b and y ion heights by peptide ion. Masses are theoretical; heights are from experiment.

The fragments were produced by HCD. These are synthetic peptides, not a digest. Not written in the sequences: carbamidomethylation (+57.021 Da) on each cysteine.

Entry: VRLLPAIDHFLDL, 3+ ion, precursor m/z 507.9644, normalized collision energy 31
132.102 [320] <y1>
247.129 [200] <y2>
290.202 [60] <b5++>
369.261 [60] <b3>
482.345 [360] <b4>
508.306 [799] <b9++>
581.840 [390] <b10++>
638.382 [150] <b11++>
650.435 [190] <b6>
695.896 [999] <b12++>
759.367 [50] <y6>
763.519 [40] <b7>
878.546 [280] <b8>
1015.605 [60] <b9>

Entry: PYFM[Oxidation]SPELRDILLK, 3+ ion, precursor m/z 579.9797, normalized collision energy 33
147.113 [719] <y1>
260.197 [480] <y2>
261.123 [689] <b2>
373.281 [120] <y3>
408.192 [170] <b3>
435.792 [330] <y7++>
486.365 [160] <y4>
548.840 [230] <y9++>
555.227 [100] <b4>
569.273 [30] <b9++>
592.356 [300] <y10++>
601.392 [30] <y5>
626.787 [579] <b10++>
642.259 [60] <b5>
665.874 [360] <y11++>
683.329 [460] <b11++>
739.408 [999] <y12++>
757.493 [30] <y6>
796.413 [40] <b13++>
820.939 [619] <y13++>
868.355 [60] <b7>
870.577 [60] <y7>
999.620 [10] <y8>
1096.672 [240] <y9>
1183.704 [240] <y10>
1252.567 [30] <b10>
1330.740 [20] <y11>
1365.651 [40] <b11>
1478.735 [40] <b12>

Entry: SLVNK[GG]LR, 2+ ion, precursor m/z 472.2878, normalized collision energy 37
175.119 [240] <y1>
201.123 [440] <b2>
288.203 [170] <y2>
300.192 [20] <b3>
372.230 [10] <y5++>
530.341 [210] <y3>
644.384 [959] <y4>
743.452 [999] <y5>
856.536 [20] <y6>

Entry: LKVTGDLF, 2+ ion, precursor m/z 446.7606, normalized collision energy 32
166.086 [999] <y1>
242.186 [160] <b2>
279.170 [80] <y2>
307.679 [40] <b6++>
341.255 [110] <b3>
442.302 [40] <b4>
499.324 [20] <b5>
614.351 [410] <b6>
727.435 [100] <b7>
779.430 [50] <y7>

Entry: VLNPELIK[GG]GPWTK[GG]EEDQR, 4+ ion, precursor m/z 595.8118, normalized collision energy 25
175.119 [20] <y1>
213.160 [390] <b2>
303.178 [300] <y2>
327.203 [180] <b3>
418.204 [50] <y3>
424.255 [20] <b4>
434.874 [20] <y9+++>
453.881 [10] <y10+++>
459.717 [50] <y6++>
510.241 [80] <y7++>
534.594 [50] <y11+++>
547.247 [100] <y4>
553.298 [80] <b5>
572.288 [50] <y12+++>
603.281 [20] <y8++>
609.983 [20] <y13+++>
651.807 [190] <y9++>
652.997 [20] <y14+++>
666.382 [150] <b6>
676.290 [170] <y5>
680.318 [549] <y10++>
685.348 [999] <y15+++>
723.363 [529] <y16+++>
761.057 [50] <y17+++>
801.387 [430] <y11++>
857.929 [200] <y12++>
914.471 [150] <y13++>
918.428 [60] <y6>
978.992 [50] <y14++>
1019.475 [60] <y7>
1027.519 [130] <y15++>
1205.555 [10] <y8>
1302.607 [10] <y9>
1359.629 [30] <y10>

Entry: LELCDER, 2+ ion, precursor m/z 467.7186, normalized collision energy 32
175.119 [100] <y1>
243.134 [470] <b2>
290.113 [40] <y4++>
304.162 [460] <y2>
346.655 [80] <y5++>
356.218 [20] <b3>
419.188 [130] <y3>
579.219 [430] <y4>
692.303 [999] <y5>
821.346 [390] <y6>